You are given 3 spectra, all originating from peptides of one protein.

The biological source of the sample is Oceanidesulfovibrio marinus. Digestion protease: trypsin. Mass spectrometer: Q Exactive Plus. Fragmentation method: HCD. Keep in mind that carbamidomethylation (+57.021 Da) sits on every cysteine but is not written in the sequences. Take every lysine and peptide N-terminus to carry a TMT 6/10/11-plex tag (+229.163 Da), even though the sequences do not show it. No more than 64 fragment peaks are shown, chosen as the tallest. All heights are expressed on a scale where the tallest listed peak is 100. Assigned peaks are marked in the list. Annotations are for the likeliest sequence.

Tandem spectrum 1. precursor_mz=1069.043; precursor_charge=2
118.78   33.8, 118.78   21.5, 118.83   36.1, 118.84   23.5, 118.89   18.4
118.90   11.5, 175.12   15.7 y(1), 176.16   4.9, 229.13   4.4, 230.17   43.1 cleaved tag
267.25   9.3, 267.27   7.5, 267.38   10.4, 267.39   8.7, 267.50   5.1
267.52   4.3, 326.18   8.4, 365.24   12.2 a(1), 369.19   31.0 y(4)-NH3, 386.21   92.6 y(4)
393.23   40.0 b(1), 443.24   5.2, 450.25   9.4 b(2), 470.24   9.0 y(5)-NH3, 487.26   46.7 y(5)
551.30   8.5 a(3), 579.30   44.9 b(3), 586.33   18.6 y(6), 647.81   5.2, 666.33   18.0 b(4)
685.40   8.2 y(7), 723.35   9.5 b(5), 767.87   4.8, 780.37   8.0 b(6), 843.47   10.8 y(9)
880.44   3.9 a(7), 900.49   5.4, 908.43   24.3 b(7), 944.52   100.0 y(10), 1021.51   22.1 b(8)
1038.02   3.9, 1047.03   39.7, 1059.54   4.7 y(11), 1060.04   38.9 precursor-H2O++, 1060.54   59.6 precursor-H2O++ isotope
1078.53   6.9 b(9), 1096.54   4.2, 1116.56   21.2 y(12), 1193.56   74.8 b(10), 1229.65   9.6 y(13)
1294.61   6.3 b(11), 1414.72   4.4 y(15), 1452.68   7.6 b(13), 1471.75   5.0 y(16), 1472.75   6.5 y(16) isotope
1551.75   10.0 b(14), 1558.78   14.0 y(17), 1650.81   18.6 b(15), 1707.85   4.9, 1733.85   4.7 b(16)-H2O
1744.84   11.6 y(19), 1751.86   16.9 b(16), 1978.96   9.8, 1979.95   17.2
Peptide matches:
1) YGESGGQLGDTGTVVTPGGR: 99%

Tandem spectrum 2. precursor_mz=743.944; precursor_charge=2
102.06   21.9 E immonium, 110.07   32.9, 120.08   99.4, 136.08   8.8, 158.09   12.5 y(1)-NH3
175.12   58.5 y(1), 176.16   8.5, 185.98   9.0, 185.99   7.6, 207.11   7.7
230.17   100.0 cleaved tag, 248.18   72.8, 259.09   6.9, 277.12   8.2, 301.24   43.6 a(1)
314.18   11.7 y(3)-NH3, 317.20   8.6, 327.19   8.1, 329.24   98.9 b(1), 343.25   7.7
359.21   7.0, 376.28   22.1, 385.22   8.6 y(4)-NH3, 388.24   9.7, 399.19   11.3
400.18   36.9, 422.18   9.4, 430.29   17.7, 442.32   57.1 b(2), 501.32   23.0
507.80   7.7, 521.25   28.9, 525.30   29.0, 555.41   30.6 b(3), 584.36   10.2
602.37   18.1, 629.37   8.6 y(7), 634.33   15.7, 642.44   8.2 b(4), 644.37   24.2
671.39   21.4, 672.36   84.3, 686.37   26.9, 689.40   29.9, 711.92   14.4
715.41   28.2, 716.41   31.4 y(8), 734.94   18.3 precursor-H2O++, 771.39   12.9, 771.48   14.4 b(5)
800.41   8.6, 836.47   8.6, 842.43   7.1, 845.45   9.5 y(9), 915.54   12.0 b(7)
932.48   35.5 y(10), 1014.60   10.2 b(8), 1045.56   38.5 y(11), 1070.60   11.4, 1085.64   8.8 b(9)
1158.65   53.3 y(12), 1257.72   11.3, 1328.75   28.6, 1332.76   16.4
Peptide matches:
1) VILSESGVAAGVR: 99%

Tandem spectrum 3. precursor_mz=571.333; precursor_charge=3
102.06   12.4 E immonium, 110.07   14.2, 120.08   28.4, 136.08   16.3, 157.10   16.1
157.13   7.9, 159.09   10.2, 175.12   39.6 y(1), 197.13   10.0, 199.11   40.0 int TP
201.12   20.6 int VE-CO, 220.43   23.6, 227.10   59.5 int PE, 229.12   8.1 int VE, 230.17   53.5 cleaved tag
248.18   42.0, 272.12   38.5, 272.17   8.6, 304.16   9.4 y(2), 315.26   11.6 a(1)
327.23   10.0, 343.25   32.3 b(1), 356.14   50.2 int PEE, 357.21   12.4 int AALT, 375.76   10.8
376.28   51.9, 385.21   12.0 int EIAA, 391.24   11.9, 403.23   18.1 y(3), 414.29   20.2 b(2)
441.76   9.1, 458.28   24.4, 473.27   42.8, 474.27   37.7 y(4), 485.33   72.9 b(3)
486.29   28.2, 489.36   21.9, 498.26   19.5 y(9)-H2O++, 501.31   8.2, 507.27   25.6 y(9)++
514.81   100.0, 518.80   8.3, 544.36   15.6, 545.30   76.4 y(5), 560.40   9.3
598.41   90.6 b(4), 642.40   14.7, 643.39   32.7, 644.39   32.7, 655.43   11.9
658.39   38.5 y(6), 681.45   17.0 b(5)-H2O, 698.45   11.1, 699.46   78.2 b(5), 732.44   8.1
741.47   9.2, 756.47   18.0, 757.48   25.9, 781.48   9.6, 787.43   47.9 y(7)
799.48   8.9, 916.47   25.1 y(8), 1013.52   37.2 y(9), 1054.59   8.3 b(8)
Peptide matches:
1) IAALTPEEIAAVER: 99%

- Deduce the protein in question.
  Alanine--tRNA ligase (alaS, A0ABX6NMT4).

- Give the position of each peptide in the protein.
  YGESGGQLGDTGTVVTPGGR (507-526), IAALTPEEIAAVER (610-623), VILSESGVAAGVR (690-702).

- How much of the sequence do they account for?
  Out of 885 residues, 47; that is 5%.